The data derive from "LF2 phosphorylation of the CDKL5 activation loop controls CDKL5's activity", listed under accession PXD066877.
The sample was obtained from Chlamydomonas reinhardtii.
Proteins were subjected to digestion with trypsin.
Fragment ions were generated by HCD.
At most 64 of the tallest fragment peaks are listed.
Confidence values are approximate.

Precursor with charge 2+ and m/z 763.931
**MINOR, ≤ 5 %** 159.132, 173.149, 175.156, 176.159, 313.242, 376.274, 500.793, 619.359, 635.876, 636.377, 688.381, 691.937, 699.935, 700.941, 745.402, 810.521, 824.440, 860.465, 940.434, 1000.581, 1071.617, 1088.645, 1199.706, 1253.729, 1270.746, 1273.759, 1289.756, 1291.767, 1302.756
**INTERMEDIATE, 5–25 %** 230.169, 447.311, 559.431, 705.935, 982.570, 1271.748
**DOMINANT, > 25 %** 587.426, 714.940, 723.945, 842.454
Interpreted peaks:
714.940: p-H3PO4++
587.426: b1
842.454: y7-H3PO4
447.311: y2
230.169: cleaved tag
982.570: b6-H3PO4
559.431: a1
810.521: b4-H3PO4
619.359: y4
376.274: y1
688.381: y5-H3PO4
940.434: y7
745.402: y6-H3PO4
Putative peptide: [TMT6plex]-K[TMT6plex]PGS[Phospho]GDAK[TMT6plex], probability 0.99
PTMs: a TMT 6/10/11-plex tag on the N-terminus, a TMT 6/10/11-plex tag on K1, phosphorylation on S4 and a TMT 6/10/11-plex tag on K8 | Molecular formula: C55[13C]12H115N13[15N]3O21P | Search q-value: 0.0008 | Species: Chlamydomonas reinhardtii | Precursor neutral mass: 1525.847 Da | Order not fixed by the main ion series: P2-S4, G5-D6